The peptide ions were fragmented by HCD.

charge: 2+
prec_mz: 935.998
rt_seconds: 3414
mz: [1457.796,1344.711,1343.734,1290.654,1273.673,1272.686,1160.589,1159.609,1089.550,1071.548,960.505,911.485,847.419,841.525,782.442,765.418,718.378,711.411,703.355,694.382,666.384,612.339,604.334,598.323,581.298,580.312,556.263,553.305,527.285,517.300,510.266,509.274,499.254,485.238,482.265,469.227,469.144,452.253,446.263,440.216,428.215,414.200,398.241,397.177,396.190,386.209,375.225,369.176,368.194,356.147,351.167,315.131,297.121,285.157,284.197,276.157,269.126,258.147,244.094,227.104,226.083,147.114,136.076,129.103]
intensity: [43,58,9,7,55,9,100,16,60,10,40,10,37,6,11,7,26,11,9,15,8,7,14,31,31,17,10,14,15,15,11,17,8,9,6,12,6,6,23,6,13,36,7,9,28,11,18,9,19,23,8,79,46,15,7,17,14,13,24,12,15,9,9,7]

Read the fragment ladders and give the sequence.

In neutral form, the 2+ precursor at m/z 935.998 has a mass of 1869.981 Da.

y ladder (C-terminus first), start = water + proton (19.018):
y1 147.114: +128.096 = K
y2 276.157: +129.043 = E
y3 375.225: +99.068 = V
y4 446.263: +71.038 = A
y5 517.300: +71.037 = A
y6 604.334: +87.034 = S
y7 718.378: +114.044 = N
y8 847.419: +129.041 = E
y9 960.505: +113.086 = L/I
y10 1089.550: +129.045 = perhaps E
y11 1160.589: +71.039 = A
y12 1273.673: +113.084 = L/I
y13 1344.711: +71.038 = A
y14 1457.796: +113.085 = L/I
Going from the last y ion to the whole peptide (MH+): 413.19 = a stretch that the mass alone does not identify

b ions in order from the N-terminus, measured from a proton (1.007):
b2 244.094: +243.087 = maybe D + Q, or E + N, or G + W; order not shown
b3 315.131: +71.037 = A
b4 414.200: +99.069 = V
b5 527.285: +113.085 = L/I
b6 598.323: +71.038 = A
b7 711.411: +113.088 = L/I
b8 782.442: +71.031 = A
b9 911.485: +129.043 = perhaps E

These singly charged ions give only part of the sequence: {243.087}AVLALA{129.043}LENSAAVEK. Any L could be I.

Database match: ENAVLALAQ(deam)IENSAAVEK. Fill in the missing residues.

The gap of 243.087 is EN, calculated 243.086.
The gap of 129.043 is Q(deam), calculated 129.043.
Peptide mass: 1869.968 Da (calculated).

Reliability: confident, 99%
Fragment matches:
m/z 129.103: y1-H2O
m/z 147.114: y1
m/z 226.083: b2-H2O
m/z 244.094: b2
m/z 258.147: y2-H2O
m/z 276.157: y2
m/z 284.197: int(AVL)
m/z 285.157: int(NAV)
m/z 297.121: b3-H2O
m/z 315.131: b3
m/z 375.225: y3
m/z 386.209: a4
m/z 396.190: b4-H2O
m/z 397.177: b4-NH3
m/z 398.241: int(NAVL)
m/z 414.200: b4
m/z 446.263: y4
m/z 509.274: b5-H2O
m/z 517.300: y5
m/z 527.285: b5
m/z 580.312: b6-H2O
m/z 581.298: b6-NH3
m/z 598.323: b6
m/z 604.334: y6
m/z 694.382: b7-NH3
m/z 711.411: b7
m/z 718.378: y7
m/z 765.418: b8-NH3
m/z 782.442: b8
m/z 847.419: y8
m/z 911.485: b9
m/z 960.505: y9
m/z 1071.548: y10-H2O
m/z 1089.550: y10
m/z 1160.589: y11
m/z 1273.673: y12
m/z 1344.711: y13
m/z 1457.796: y14